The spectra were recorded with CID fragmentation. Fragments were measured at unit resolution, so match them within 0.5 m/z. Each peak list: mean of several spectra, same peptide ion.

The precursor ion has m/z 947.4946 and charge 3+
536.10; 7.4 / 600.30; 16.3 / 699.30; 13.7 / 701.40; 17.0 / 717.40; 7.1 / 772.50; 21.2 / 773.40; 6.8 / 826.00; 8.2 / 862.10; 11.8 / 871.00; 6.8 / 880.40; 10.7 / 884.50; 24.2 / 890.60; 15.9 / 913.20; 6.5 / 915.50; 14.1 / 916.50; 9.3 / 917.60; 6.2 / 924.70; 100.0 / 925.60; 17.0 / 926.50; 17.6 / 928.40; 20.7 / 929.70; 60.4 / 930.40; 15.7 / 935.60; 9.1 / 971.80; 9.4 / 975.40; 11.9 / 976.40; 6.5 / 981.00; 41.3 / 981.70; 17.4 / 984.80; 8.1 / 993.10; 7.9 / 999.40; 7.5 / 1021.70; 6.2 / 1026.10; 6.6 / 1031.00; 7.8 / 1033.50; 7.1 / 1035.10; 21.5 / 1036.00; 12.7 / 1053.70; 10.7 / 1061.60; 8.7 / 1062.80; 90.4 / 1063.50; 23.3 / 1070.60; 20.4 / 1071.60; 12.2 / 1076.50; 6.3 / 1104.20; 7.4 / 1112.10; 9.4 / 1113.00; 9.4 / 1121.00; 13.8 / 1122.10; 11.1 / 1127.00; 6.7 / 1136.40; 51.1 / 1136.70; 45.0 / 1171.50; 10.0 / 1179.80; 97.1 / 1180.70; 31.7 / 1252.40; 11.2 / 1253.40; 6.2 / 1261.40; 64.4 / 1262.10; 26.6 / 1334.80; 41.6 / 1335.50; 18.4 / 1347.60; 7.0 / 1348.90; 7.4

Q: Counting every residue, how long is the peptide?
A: 26 residues.

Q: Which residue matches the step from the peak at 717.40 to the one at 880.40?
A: Subtraction gives 163.00, which matches the residue mass of tyrosine (Y) (163.06).

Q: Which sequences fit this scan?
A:
1) TAFYSFYLPVALAM(+15.99)HLAGVATPENLK - very strong, 99%

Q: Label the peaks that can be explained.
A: 600.30 (y5), 699.30 (b6-H2O or y13++), 701.40 (y6), 717.40 (b6), 772.50 (y7), 773.40 (y7 iso1), 880.40 (b7), 924.70 (y18++), 928.40 (y9), 975.40 (b8-H2O), 976.40 (b8-H2O iso1), 981.00 (y19++), 999.40 (y10), 1026.10 (b19-H2O++), 1035.10 (b19++), 1053.70 (y20-H2O++), 1061.60 (b20-H2O++), 1062.80 (y20++), 1070.60 (b20++), 1112.10 (b21-H2O++), 1121.00 (b21++), 1136.40 (y21++), 1179.80 (y22++), 1261.40 (y23++), 1334.80 (y24++), 1347.60 (b25++)

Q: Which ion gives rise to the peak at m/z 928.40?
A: Assignment for m/z 928.40: y9, i.e. the last 9 residues (GVATPENLK), charge 1+.

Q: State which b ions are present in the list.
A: b6, b7, b19, b20, b21 and b25.